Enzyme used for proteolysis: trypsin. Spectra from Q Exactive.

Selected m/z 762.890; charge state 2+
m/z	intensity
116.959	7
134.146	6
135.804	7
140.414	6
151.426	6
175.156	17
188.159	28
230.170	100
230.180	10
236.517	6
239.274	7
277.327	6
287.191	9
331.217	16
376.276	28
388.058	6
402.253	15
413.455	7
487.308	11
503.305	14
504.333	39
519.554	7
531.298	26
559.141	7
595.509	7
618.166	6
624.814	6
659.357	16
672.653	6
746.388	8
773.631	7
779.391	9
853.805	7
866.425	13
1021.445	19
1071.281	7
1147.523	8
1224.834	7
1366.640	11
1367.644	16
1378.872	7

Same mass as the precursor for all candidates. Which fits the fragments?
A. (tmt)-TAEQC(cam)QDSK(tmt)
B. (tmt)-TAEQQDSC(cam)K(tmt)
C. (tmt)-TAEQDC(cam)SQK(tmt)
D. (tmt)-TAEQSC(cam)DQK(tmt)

Candidate D, (tmt)-TAEQSC(cam)DQK(tmt). How many b and y ions match? 6 for A, 6 for B, 8 for C and 10 for D.

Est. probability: 0.99
Ion assignments: intact tag 230.170 | b1 331.217 | y1 376.276 | b2 402.253 | y2-NH3 487.308 | a3 503.305 | y2 504.333 | b3 531.298 | b4 659.357 | b5 746.388 | y4 779.391 | y5 866.425 | b7 1021.445